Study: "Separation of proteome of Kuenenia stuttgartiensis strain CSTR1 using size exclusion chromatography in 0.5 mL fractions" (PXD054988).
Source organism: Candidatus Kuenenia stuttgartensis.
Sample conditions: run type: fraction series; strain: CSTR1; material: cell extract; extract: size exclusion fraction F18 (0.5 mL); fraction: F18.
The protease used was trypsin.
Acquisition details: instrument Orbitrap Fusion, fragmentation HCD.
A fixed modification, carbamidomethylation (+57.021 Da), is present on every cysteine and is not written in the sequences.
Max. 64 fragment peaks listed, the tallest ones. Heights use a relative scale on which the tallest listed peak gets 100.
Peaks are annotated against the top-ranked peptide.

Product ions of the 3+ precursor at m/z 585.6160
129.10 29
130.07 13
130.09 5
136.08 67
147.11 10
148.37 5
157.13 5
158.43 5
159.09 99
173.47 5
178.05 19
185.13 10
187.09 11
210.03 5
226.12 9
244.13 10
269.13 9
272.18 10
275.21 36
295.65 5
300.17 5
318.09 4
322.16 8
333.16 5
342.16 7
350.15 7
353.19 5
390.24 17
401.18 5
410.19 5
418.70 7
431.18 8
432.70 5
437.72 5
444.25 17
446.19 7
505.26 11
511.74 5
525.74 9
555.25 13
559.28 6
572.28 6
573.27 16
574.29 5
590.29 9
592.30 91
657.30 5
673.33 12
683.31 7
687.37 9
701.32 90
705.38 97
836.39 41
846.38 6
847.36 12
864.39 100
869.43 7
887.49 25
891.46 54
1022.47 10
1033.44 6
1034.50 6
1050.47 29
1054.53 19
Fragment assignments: y1-H2O (129.10), y1-NH3 (130.09), imm Y (136.08), y1 (147.11), imm W (159.09), y4-H2O++ (244.13), b2-NH3 (269.13), int. WL-CO (272.18), y2 (275.21), int. WL (300.17), int. SDD (318.09), int. YW-CO (322.16), b6-H2O++ (342.16), int. YW (350.15), y6++ (353.19), y3 (390.24), int. LSDD (431.18), b7++ (432.70), y7-NH3++ (437.72), int. SDDK (446.19), y4 (505.26), b8++ (525.74), b5-H2O (555.25), b5 (573.27), y5-H2O (574.29), y5 (592.30), a6 (673.33), b11++ (683.31), y6-H2O (687.37), b6 (701.32), y6 (705.38), a7 (836.39), b7-H2O (846.38), b7-NH3 (847.36), b7 (864.39), y7 (891.46), a8 (1022.47), b8-NH3 (1033.44), b8 (1050.47), y8 (1054.53)
Candidate peptides:
  EREGTQYWLSDDKK: 99%
Molecular formula: C76H115N21O27 | Monoisotopic mass: 1753.8271 Da | Error: -0.5 ppm | Matched intensity: 83% | Bond coverage: 9 of 13 | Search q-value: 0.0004